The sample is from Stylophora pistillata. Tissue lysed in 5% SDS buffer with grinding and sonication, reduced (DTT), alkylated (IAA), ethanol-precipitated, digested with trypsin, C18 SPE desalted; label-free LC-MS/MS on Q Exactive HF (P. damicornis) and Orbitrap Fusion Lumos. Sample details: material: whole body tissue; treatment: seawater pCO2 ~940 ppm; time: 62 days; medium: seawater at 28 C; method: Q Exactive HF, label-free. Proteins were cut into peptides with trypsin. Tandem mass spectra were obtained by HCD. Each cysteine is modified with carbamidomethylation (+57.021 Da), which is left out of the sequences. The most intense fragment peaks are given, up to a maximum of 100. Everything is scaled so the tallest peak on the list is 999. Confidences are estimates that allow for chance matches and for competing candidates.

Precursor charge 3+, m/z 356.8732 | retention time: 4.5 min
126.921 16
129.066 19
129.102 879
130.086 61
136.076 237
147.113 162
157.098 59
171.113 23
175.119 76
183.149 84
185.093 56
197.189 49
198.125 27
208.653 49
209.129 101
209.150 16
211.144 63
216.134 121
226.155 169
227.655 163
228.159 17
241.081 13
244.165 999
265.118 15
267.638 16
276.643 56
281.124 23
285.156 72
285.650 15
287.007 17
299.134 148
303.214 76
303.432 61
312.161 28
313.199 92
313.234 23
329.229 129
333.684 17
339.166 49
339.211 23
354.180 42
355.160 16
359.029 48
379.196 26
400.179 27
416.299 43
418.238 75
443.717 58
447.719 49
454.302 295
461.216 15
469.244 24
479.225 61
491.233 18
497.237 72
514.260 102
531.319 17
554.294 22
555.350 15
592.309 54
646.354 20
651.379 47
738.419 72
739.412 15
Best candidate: SKPSNTPLPK (confidence 99%)
Chemical formula: C47H81N13O15
Precursor mass error: +0.2 ppm
Explained intensity: 67%
Backbone bonds with an ion: 6 of 9
From protein: PDZ and LIM domain protein 5 (PDLIM5, A0A2B4RTQ4)
Protein positions: 307-316
Taxon: Stylophora pistillata
Precursor neutral mass: 1067.598 Da
Peaks accounted for:
mz,ion
244.165,y2
129.102,y1-18
454.302,y4
226.155,y2-18
227.655,y4(2+)
147.113,y1
299.134,PSN internal
216.134,b2
514.260,b5
183.149,PL-28 internal
418.238,y8-18(2+)
738.419,y7-18
497.237,b5-17
211.144,PL internal
130.086,y1-17
157.098,b3(2+)
185.093,PS internal
651.379,y6-18
400.179,PSNT internal
198.125,b2-18
281.124,PSN-18 internal
228.159,y4(2+) 13C
555.350,y5